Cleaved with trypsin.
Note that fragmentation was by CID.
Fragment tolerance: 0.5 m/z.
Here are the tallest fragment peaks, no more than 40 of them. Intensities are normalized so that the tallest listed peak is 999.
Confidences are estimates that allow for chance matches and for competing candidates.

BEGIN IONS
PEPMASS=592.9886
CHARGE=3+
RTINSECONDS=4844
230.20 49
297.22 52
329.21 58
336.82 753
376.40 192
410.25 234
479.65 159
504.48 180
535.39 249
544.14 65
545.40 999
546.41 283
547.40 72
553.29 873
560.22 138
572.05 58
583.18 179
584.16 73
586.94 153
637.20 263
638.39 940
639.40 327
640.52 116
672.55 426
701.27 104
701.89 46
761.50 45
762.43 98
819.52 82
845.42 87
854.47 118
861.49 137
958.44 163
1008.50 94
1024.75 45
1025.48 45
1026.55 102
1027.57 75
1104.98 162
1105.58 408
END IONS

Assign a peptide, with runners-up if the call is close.
[+229.1629]-GQSIDDIM[+15.9949]PAQK[+229.1629] (very strong, 99%)

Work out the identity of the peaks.
336.82 (y4++) | 376.40 (y1) | 410.25 (y5++) | 504.48 (y2) | 553.29 (b8++) | 638.39 (y9++) | 672.55 (y4) | 701.27 (b11++) | 819.52 (y5) | 845.42 (b6) | 1105.58 (b8)

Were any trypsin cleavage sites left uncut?
Missed sites: 0.

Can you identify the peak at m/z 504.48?
The peak at m/z 504.48 comes from y2, that is, the last 2 residues (QK), charge 1+.